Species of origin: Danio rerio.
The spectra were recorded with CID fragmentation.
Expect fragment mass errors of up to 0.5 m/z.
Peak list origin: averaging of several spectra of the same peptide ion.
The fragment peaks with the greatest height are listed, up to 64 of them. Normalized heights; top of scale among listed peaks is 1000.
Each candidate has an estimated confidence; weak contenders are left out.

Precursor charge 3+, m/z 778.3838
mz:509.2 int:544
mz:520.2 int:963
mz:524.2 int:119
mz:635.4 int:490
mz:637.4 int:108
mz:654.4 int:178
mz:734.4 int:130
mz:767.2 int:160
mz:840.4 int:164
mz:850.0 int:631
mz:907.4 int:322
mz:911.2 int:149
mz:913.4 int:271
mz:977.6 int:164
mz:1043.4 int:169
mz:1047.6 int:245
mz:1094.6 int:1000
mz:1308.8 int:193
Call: APVLQPQLEAMEDEFDPLYK
Match probability: 0.90
Modifications: none
Formula: C106H161N23O34S
Monoisotopic mass: 2332.1297 Da
Backbone bonds with an ion: 7 of 19
Peak assignments:
y4	520.2
b15²⁺	850.0
b5	509.2
y5	635.4
b16²⁺	907.4
y15²⁺	913.4
b10	1047.6
b12²⁺	654.4
b14-H2O²⁺	767.2
y7	911.2
b7	734.4
b10²⁺	524.2